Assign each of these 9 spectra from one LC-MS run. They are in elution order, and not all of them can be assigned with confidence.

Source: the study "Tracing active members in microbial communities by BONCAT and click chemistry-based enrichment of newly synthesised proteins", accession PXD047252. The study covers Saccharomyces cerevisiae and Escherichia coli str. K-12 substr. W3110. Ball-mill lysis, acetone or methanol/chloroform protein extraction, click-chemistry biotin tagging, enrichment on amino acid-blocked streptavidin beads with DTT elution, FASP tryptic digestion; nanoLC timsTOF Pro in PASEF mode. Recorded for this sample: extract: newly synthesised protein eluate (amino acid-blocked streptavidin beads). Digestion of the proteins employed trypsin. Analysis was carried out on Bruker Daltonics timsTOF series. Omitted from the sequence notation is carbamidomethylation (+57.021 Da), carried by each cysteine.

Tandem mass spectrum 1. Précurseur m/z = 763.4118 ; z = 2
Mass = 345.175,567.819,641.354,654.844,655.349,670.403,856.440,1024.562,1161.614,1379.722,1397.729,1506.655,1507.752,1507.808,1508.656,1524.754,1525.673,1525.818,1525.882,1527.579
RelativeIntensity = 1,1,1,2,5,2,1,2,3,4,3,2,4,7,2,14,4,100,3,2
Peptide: ANRVTKPEAGHFAK
Match confidence: 90%
PTMs: none | Calculated monoisotopic mass: 1524.8161 Da | From protein: Large ribosomal subunit protein uL3 (rplC, P60440)
What each peak is: b12(2+) (654.844); b6 (670.403); y8 (856.440); b10 (1024.562); b11 (1161.614); b13 (1379.722)

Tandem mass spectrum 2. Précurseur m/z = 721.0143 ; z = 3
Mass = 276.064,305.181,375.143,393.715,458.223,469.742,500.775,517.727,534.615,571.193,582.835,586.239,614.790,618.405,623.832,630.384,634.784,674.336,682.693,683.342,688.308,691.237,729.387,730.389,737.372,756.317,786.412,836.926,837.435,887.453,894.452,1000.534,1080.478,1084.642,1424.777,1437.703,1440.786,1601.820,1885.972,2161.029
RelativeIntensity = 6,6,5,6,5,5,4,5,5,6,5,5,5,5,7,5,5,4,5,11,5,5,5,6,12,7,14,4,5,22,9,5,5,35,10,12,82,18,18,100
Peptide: DCVNAKGEGMVLTGPKEAER
Match confidence: 90%
PTMs: only the fixed ones | Calculated monoisotopic mass: 2160.0303 Da | From protein: DNA-directed RNA polymerase subunit beta' (rpoC, P0A8T8)
What each peak is: b2 (276.064); y7(2+) (393.715); int(KEAE) (458.223); y9(2+) (500.775); b6 (688.308); y6 (729.387); y14(2+) (737.372); y7 (786.412); y16(2+) (836.926); y16(2+) 13C (837.435); y8 (887.453); y9 (1000.534); y15 (1601.820); y18 (1885.972); precursor (2161.029)

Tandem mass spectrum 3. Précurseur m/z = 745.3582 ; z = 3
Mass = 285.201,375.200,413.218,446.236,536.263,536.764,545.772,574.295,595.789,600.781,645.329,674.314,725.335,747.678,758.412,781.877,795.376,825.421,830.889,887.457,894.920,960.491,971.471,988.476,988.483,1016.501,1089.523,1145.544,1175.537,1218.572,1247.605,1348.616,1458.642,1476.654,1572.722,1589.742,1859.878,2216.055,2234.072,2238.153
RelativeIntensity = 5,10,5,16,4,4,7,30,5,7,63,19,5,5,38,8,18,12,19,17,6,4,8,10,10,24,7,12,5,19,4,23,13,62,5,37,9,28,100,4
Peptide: QNLPSTVFEEANTLNSANER
Match confidence: 60%
What each peak is: y10-H2O(2+) (536.263); y10-H2O(2+) 13C (536.764); y11-H2O(2+) (600.781); y12(2+) (674.314); b8 (887.457); b9 (1016.501); y10 (1089.523); b10 (1145.544); y11 (1218.572); y13-H2O (1476.654); precursor (2234.072)

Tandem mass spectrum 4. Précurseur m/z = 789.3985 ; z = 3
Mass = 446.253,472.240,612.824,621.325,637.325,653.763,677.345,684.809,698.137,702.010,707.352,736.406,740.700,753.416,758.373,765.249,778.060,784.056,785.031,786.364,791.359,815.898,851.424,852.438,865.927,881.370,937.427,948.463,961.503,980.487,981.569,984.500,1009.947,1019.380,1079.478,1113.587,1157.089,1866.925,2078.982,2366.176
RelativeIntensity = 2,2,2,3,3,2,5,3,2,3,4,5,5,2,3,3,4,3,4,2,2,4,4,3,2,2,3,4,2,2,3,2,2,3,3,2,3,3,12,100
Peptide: FVDHLQKIDQQYDVFSDIR
Match confidence: 90%
PTMs: none | Calculated monoisotopic mass: 2365.1703 Da | From protein: Acetylornithine/succinyldiaminopimelate aminotransferase (argD, Q8X4S6)
What each peak is: b10(2+) (612.824); y5 (637.325); y11-NH3(2+) (684.809); y17(3+) (707.352); y6 (736.406); b12(2+) (758.373); b13(2+) (815.898); y7 (851.424); b8 (981.569); b17 (2078.982); precursor (2366.176)

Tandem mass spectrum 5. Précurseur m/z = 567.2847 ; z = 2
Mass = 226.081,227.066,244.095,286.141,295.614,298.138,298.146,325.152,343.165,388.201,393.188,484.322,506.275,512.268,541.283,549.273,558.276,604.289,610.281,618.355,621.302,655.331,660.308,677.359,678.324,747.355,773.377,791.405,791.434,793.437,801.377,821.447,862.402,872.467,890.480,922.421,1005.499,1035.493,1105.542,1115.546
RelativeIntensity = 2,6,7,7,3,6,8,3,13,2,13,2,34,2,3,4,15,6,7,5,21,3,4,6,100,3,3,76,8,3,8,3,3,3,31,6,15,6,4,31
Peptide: QDVLGDLMSR
Match confidence: 99%
PTMs: none | Calculated monoisotopic mass: 1132.5547 Da | From protein: Trigger factor (tig, P0A851)
What each peak is: b2-H2O (226.081); b2-NH3 (227.066); b2 (244.095); int(LGD) (286.141); b3-H2O (325.152); b3 (343.165); y3 (393.188); y4 (506.275); precursor-H2O(2+) (558.276); b6-H2O (610.281); y5 (621.302); y6-H2O (660.308); y6 (678.324); y7 (791.405); y8-H2O (872.467); y8 (890.480); y9 (1005.499)

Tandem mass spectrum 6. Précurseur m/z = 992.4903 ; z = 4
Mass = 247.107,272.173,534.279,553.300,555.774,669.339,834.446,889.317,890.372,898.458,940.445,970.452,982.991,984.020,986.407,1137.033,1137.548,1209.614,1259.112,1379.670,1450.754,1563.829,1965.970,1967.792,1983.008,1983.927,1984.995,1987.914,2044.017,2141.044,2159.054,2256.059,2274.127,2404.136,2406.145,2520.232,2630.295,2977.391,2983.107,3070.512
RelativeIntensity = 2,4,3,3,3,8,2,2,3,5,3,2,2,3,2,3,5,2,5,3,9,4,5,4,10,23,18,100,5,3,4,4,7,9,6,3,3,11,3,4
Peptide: AIEQDAKAAPDVQLLMNDSQNDQSKQNDQIDVLLAK
Match confidence: 90%
PTMs: none | Calculated monoisotopic mass: 3965.9640 Da | From protein: D-galactose/methyl-galactoside binding periplasmic protein MglB (mglB, P0AEE5)
What each peak is: int(PDVQL) (553.300); b11(2+) (555.774); b13(2+) (669.339); b9 (898.458); y20(2+) (1137.033); b12 (1209.614); y22(2+) (1259.112); y24(2+) (1379.670); b14 (1450.754); b15 (1563.829); y18 (2044.017); y19-H2O (2141.044); y19 (2159.054); y20-NH3 (2256.059); y21 (2404.136); y23 (2630.295)

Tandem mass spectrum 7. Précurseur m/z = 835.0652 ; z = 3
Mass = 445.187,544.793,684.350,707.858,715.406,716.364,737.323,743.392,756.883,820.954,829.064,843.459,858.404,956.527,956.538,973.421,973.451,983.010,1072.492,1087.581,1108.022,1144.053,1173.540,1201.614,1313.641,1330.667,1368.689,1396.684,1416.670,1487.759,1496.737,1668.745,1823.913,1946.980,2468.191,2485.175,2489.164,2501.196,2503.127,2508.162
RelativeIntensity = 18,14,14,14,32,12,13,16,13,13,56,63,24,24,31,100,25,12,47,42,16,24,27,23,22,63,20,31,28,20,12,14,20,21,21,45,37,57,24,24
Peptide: DTSGKLIQLMNETVDGDYQTFK
Match confidence: 90%
PTMs: none | Calculated monoisotopic mass: 2502.1948 Da | From protein: Pyruvate dehydrogenase E1 component (aceE, P0AFG9)
What each peak is: b13-NH3(2+) (707.858); b7 (715.406); b13(2+) (716.364); b14-H2O(2+) (756.883); precursor-H2O(3+) (829.064); b8 (843.459); y7 (858.404); b9 (956.538); y8 (973.421); y9 (1072.492); b10 (1087.581); y20(2+) (1144.053); y10 (1173.540); b11 (1201.614); b12-NH3 (1313.641); b12 (1330.667)

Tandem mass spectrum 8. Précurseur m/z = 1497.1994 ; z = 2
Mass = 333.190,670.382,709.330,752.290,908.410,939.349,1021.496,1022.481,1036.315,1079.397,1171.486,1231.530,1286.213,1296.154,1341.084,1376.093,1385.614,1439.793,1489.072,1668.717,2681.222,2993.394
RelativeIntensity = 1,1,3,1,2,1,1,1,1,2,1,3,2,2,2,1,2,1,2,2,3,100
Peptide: LLSPSTADEIWNECNELLAQDNFSAR
Match confidence: 60%
What each peak is: y3 (333.190); b7 (670.382); y6 (709.330); y8 (908.410); y9 (1021.496); precursor (2993.394)

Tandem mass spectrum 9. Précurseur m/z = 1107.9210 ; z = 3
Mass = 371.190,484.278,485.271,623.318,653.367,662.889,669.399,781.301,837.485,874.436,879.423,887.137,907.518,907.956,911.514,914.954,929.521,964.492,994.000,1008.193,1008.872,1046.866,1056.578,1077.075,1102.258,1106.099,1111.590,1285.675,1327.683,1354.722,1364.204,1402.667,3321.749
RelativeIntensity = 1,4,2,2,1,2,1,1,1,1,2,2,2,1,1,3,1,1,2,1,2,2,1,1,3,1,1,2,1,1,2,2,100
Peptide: ALDAIIASVTESLKEGDDVALVGFGTFAVKER
Match confidence: 60%
What each peak is: b4 (371.190); b5 (484.278); y12-H2O(2+) (653.367); b18(2+) (914.954); b19(2+) (964.492); precursor-NH3(3+) (1102.258); b22(2+) (1106.099); y10 (1111.590); y25(2+) (1327.683); precursor (3321.749)